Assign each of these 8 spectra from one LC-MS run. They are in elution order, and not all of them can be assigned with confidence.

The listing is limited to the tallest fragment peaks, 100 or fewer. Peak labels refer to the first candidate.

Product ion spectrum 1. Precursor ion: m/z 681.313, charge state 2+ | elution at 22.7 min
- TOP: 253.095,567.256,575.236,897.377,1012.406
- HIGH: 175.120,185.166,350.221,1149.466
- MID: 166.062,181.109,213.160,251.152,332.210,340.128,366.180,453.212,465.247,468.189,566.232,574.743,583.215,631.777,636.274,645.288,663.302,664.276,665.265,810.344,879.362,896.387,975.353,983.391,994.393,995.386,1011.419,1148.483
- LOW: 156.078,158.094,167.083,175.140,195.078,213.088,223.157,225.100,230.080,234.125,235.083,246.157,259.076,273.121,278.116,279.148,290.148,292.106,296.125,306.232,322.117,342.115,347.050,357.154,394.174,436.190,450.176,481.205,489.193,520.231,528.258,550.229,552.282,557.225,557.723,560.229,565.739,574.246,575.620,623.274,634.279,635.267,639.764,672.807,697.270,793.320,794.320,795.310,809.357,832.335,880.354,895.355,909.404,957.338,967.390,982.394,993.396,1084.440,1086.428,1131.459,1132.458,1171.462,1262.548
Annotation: {"y(1)-NH3": 158.094, "y(1)": 175.120, "a(2)": 185.166, "b(2)": 213.160, "internal-IH-CO": 223.157, "internal-HD-CO": 225.100, "internal-N[Deamidated]N": 230.080, "internal-IH": 251.152, "internal-HD": 253.095, "y(2)-NH3": 273.121, "internal-NY": 278.116, "y(2)": 290.148, "internal-HDS-H2O": 322.117, "b(3)-H2O": 332.210, "internal-HDS": 340.128, "b(3)": 350.221, "internal-IHD": 366.180, "y(3)-NH3": 436.190, "y(3)": 453.212, "b(4)": 465.247, "internal-HDSQ": 468.189, "y(4)-NH3": 550.229, "b(5)": 552.282, "y(9)-H2O++": 566.232, "y(4)": 567.256, "y(9)++": 575.236, "y(10)++": 631.777, "y(5)-H2O": 664.276, "y(6)-NH3": 793.320, "y(6)-NH3 M+1": 794.320, "y(6)": 810.344, "y(7)-H2O": 879.362, "y(7)-NH3": 880.354, "y(7)": 897.377, "b(8)": 909.404, "y(8)-H2O": 994.393, "y(8)-NH3": 995.386, "y(8)": 1012.406, "y(9)-H2O": 1131.459, "y(9)": 1149.466, "y(10)": 1262.548}
Top hit: VIHDSQN[Deamidated]NYDR
Chance of being right: 95%
Other contenders: n/a
Modifications: deamidation on N7

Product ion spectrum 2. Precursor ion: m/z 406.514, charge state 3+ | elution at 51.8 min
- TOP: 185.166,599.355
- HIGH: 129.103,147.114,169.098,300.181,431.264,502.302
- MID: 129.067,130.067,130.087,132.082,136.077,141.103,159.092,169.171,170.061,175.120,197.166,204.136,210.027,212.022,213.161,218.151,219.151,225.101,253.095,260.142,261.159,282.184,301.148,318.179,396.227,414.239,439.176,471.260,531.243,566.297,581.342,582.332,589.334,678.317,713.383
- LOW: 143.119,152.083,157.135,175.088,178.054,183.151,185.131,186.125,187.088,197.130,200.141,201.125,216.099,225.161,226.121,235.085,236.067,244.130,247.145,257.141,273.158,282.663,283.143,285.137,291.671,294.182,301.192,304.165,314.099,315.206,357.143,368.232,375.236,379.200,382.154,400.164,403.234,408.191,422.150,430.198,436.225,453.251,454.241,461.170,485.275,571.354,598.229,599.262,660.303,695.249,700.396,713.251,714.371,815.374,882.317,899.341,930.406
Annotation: {"y(1)-H2O": 129.103, "y(1)-NH3": 130.087, "y(1)": 147.114, "W immonium": 159.092, "y(2)-H2O": 200.141, "y(2)-NH3": 201.125, "y(2)": 218.151, "a(2)": 260.142, "y(7)++": 408.191, "y(4)": 430.198, "y(5)": 531.243, "y(6)-H2O": 660.303, "y(6)": 678.317, "y(7)": 815.374, "y(8)": 930.406}
Top hit: TWDHFTDD[Dehydrated]AK
Chance of being right: 15%
Other contenders: TWDHFTD[Dehydrated]DAK (prob. 15%); TWDHFT[Dehydrated]DDAK (prob. 5%)

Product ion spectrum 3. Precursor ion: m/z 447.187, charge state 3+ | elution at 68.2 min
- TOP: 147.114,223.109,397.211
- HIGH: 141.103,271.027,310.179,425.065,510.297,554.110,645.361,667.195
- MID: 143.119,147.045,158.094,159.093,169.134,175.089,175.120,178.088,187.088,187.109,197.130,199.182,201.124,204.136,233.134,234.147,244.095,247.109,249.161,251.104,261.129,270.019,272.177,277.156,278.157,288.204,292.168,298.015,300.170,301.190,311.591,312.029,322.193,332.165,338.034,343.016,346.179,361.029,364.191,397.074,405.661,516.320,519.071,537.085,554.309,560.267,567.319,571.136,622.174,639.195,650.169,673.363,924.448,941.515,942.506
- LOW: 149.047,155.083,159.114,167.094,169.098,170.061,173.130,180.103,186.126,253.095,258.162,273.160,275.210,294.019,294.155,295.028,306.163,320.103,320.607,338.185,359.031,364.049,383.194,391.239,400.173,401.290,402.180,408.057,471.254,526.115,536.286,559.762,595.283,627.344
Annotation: {"y(1)": 147.114, "y(2)-H2O": 292.168, "y(2)": 310.179, "internal-YIS-H2O": 346.179, "internal-YIS": 364.191, "a(3)": 397.074, "y(3)": 397.211, "b(3)": 425.065, "y(4)": 510.297, "a(4)": 526.115, "b(4)-NH3": 537.085, "b(4)": 554.110, "a(5)": 639.195, "b(5)-NH3": 650.169, "b(5)": 667.195, "y(5)": 673.363}
Top hit: DQQEIYISYK plus an iron(III) ion in place of three protons (+52.911 Da), site not determined
Chance of being right: 90%
Other contenders: n/a

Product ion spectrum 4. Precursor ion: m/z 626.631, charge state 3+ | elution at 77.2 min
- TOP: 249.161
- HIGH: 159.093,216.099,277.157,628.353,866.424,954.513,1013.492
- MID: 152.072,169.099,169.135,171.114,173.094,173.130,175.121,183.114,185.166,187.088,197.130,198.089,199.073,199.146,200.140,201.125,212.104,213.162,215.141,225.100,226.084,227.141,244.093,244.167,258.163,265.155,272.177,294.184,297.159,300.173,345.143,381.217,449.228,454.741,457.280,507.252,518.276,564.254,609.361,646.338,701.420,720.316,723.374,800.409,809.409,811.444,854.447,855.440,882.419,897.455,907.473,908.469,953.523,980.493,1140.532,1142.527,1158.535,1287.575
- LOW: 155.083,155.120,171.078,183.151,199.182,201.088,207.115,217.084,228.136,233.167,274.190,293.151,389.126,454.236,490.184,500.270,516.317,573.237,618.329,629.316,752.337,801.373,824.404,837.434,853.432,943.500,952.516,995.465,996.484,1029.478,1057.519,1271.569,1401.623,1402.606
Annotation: no assignments
Top hit: not identified

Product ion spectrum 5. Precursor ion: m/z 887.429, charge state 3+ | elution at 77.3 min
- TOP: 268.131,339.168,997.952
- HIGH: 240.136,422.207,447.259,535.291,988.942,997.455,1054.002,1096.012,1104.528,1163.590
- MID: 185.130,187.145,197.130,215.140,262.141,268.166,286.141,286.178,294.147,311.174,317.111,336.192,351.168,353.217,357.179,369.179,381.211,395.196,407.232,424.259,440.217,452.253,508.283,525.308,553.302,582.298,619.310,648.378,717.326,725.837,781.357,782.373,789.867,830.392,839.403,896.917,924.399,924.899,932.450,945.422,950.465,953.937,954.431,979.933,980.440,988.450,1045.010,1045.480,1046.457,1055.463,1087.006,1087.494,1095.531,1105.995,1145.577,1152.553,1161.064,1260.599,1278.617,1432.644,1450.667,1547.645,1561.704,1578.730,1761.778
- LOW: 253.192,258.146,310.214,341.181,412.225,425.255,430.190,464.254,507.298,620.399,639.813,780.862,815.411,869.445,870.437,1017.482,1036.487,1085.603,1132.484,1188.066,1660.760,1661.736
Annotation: no assignments
Top hit: not identified

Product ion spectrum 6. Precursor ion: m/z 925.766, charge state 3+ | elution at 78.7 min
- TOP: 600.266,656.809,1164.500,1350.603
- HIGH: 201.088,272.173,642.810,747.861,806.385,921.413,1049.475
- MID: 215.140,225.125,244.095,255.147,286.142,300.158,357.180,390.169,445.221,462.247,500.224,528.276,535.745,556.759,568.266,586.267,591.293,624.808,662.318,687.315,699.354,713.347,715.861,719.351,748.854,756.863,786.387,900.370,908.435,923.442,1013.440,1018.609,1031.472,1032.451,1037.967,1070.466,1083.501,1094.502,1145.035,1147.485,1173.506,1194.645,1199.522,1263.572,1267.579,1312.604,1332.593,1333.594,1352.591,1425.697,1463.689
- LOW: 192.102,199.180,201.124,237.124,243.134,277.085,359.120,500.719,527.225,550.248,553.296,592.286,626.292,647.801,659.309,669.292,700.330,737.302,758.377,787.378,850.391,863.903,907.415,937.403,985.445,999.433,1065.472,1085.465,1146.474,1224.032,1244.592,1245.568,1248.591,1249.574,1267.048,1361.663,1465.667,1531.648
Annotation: {"b(2)": 201.088, "internal-IS": 201.124, "internal-EL-CO": 215.140, "internal-EL-H2O": 225.125, "internal-EL": 243.134, "internal-DQ": 244.095, "y(2)-NH3": 255.147, "y(2)": 272.173, "internal-M[Oxidation]E": 277.085, "b(3)": 300.158, "internal-DQD": 359.120, "internal-M[Oxidation]EL": 390.169, "y(3)-NH3": 445.221, "y(3)": 462.247, "b(9)++": 535.745, "b(5)": 550.248, "y(4)": 591.293, "b(10)++": 600.266, "b(11)-H2O++": 647.801, "b(11)++": 656.809, "b(6)": 687.315, "b(12)++": 713.347, "y(6)": 719.351, "b(13)-H2O++": 747.861, "b(13)++": 756.863, "b(7)": 786.387, "y(7)": 806.385, "b(15)++": 863.903, "y(8)": 921.413, "b(8)": 923.442, "b(17)++": 985.445, "y(9)-H2O": 1031.472, "y(9)-NH3": 1032.451, "y(9)": 1049.475, "b(9)": 1070.466, "y(10)-H2O": 1146.474, "y(10)-NH3": 1147.485, "y(10)": 1164.500, "b(10)": 1199.522, "y(11)-H2O": 1245.568, "y(11)": 1263.572, "b(11)": 1312.604, "y(12)-H2O": 1332.593, "y(12)-H2O M+1": 1333.594, "y(12)": 1350.603, "b(12)": 1425.697, "y(13)": 1463.689}
Top hit: AEVYSHVHM[Oxidation]ELISVDQDSGAEW[Trp->Kynurenin]PR
Chance of being right: 90%
Other contenders: n/a
Modifications: oxidation on M9 and oxidation to kynurenine on W22

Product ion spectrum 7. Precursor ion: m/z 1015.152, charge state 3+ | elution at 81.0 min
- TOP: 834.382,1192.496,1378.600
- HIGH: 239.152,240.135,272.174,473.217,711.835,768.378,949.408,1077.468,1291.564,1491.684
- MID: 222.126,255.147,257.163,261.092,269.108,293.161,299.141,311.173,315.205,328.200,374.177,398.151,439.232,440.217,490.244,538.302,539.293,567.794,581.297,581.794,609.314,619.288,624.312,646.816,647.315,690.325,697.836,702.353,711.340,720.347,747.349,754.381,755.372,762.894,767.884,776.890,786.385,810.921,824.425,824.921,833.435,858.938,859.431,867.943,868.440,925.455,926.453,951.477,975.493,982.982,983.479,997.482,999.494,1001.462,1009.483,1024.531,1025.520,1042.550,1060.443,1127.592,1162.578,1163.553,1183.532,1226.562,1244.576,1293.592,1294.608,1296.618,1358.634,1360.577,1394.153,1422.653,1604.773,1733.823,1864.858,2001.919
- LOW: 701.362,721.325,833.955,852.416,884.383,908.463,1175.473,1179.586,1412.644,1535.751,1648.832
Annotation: {"b(2)-H2O": 239.152, "b(2)-NH3": 240.135, "y(2)-NH3": 255.147, "b(2)": 257.163, "internal-ME": 261.092, "internal-HM": 269.108, "y(2)": 272.174, "b(3)-NH3": 311.173, "b(3)": 328.200, "y(6)++": 374.177, "internal-HME": 398.151, "b(4)-H2O": 439.232, "b(4)-NH3": 440.217, "y(3)-NH3": 473.217, "y(3)": 490.244, "b(5)-H2O": 538.302, "b(5)-NH3": 539.293, "b(10)-H2O++": 581.297, "b(10)-NH3++": 581.794, "y(4)": 619.288, "b(11)-H2O++": 646.816, "b(11)-NH3++": 647.315, "y(5)": 690.325, "b(6)-H2O": 701.362, "b(6)-NH3": 702.353, "b(12)-H2O++": 711.340, "b(12)-NH3++": 711.835, "b(12)++": 720.347, "y(6)": 747.349, "b(13)-H2O++": 767.884, "b(13)-NH3++": 768.378, "b(13)++": 776.890, "b(14)-H2O++": 824.425, "b(14)-NH3++": 824.921, "b(14)++": 833.435, "y(7)": 834.382, "b(15)-H2O++": 867.943, "b(15)-NH3++": 868.440, "b(8)-H2O": 925.455, "b(8)-NH3": 926.453, "y(8)": 949.408, "b(17)-NH3++": 975.493, "y(17)++": 1001.462, "precursor-NH3+++": 1009.483, "b(9)-H2O": 1024.531, "b(9)-NH3": 1025.520, "b(9)": 1042.550, "y(9)-NH3": 1060.443, "y(9)": 1077.468, "b(10)-NH3": 1162.578, "y(10)-NH3": 1175.473, "y(10)": 1192.496, "y(21)++": 1244.576, "y(11)": 1291.564, "y(23)++": 1358.634, "y(12)-H2O": 1360.577, "y(12)": 1378.600, "y(24)++": 1394.153, "b(12)-NH3": 1422.653, "y(13)": 1491.684, "b(13)-NH3": 1535.751, "y(14)": 1604.773, "b(14)-NH3": 1648.832, "y(15)": 1733.823, "y(16)": 1864.858, "y(17)": 2001.919}
Top hit: QKAEVYSHVHMELISVDQDSGAEW[Dioxidation]PR
Chance of being right: 90%
Other contenders: n/a
Modifications: dioxidation on W24

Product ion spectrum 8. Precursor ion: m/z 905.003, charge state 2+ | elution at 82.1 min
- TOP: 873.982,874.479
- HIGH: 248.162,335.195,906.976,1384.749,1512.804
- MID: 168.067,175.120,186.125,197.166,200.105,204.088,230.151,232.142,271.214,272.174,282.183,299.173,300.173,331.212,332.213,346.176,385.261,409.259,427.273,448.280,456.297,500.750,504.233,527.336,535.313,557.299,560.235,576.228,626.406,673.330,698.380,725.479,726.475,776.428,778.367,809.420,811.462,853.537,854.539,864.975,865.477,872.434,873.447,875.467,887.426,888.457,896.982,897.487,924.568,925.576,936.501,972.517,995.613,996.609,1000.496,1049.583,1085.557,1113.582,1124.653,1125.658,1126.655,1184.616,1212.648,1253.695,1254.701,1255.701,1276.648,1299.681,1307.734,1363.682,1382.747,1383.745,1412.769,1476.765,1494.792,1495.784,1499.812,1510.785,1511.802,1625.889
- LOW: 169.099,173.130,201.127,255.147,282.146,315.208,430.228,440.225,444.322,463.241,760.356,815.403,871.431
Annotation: {"y(1)": 175.120, "y(2)-NH3": 255.147, "a(2)": 271.214, "y(2)": 272.174, "b(2)-NH3": 282.183, "y(3)": 385.261, "b(3)-H2O": 409.259, "b(3)": 427.273, "y(4)": 456.297, "y(5)": 527.336, "y(6)": 626.406, "y(7)": 725.479, "y(8)": 853.537, "y(9)": 924.568, "y(9) M+1": 925.576, "y(10)": 995.613, "y(11)": 1124.653, "y(12)": 1253.695, "y(13)": 1382.747, "y(14)": 1510.785}
Top hit: K[Carbamidomethyl]IQEEEAAQVVAALPR
Chance of being right: 80%
Other contenders: [Carbamidomethyl]-KIQEEEAAQVVAALPR (prob. 10%)

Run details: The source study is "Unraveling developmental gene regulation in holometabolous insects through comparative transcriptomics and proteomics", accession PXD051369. This sample is of Bombyx mori origin. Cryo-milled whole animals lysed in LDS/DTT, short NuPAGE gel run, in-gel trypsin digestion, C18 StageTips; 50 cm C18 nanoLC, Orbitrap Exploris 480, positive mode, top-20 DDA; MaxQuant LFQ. Conditions of this sample: material: whole animal; time: egg, freshly laid (white); stage: egg. Digestion was done with trypsin. Tandem mass spectra were obtained on Orbitrap Exploris 480 by means of HCD fragmentation.